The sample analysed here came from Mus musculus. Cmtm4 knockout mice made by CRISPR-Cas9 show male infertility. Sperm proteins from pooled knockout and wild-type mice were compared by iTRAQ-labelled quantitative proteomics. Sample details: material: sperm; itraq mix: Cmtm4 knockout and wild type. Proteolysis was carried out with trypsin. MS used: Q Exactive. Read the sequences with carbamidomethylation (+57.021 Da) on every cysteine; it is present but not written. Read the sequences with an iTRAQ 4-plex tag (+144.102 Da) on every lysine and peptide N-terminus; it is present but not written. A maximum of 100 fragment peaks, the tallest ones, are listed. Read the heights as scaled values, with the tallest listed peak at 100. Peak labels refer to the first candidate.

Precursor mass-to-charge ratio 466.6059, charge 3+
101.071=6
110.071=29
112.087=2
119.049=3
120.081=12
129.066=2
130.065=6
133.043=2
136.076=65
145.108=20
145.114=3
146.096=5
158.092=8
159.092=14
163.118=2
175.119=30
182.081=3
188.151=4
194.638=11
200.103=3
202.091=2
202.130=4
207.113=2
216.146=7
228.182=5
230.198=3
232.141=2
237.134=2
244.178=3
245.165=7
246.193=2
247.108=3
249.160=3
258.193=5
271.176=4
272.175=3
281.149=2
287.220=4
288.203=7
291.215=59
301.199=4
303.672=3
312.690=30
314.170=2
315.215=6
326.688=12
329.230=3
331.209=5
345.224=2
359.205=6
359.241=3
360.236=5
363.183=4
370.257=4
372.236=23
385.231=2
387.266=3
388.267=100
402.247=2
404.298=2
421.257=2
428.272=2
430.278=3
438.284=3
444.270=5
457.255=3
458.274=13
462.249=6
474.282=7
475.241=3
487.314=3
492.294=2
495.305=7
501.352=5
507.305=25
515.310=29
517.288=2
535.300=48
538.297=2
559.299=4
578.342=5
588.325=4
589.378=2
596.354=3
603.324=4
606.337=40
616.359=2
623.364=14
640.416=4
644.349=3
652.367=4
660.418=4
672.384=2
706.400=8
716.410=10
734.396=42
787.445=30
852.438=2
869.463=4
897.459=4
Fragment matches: y1 = 291.215, y2 = 388.267, y2^2 = 194.638, y3 = 501.352, b1 = 202.130, b2 = 315.215, b3 = 372.236, b4 = 535.300, b5 = 606.337, b6 = 734.396, b7 = 897.459, y2-H2O = 370.257, b4-H2O = 517.288, b5-H2O = 588.325, a2 = 287.220, a4 = 507.305, a5 = 578.342, a6 = 706.400, a7 = 869.463, AQ internal = 200.103, imm. Q = 101.071, imm. Y = 136.076, whole tag = 145.108
Assignment: GLGYAQYLPK
Estimated confidence: 99%
Other contenders: none in contention
Modifications: only the fixed ones
Molecular formula: C61[13C]6H104N14[15N]2O16
Error: +0.0 ppm
Matched intensity: 52%
Organism: Mus musculus
Measured neutral mass: 1396.796 Da
Residues the ladder does not order: none